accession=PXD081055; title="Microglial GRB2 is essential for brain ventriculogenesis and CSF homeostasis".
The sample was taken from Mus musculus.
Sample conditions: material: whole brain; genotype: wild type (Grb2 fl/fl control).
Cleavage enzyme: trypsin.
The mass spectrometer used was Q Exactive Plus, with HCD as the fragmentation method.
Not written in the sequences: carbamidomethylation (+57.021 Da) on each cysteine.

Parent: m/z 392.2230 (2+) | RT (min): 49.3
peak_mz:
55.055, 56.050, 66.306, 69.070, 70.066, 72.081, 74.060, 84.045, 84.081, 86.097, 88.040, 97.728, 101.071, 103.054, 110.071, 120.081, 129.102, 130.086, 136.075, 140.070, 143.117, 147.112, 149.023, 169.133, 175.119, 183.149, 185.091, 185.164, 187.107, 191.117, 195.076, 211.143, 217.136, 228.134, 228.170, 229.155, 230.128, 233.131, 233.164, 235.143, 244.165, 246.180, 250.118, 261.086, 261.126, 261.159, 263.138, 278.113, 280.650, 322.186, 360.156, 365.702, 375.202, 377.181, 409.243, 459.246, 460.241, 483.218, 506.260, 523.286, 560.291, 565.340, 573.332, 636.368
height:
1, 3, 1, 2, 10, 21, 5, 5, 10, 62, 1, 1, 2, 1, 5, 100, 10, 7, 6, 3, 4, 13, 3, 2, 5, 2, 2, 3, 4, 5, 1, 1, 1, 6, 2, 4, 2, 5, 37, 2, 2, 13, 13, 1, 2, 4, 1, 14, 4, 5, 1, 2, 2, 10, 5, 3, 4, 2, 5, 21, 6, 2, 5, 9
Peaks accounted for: 84.045 a1 | 84.081 imm K-NH3 | 86.097 imm L/I | 101.071 imm Q | 129.102 y1-H2O | 130.086 y1-NH3 | 147.112 y1 | 409.243 b4 | 506.260 b6-NH3 | 523.286 b6
ID: (pyro)-QLIAGGNK
How sure: 85%
Also possible: none
Modifications: cyclisation to pyroglutamate on the N-terminus
Monoisotopic mass: 782.4287 Da
Matched intensity: 28%
Bonds covered: 3 of 7
Source protein: Phosphopentomutase (Pgm2, Q7TSV4)
Position in protein: 45-52
Neutral mass: 782.431 Da
Order taken from the database: Q1-A4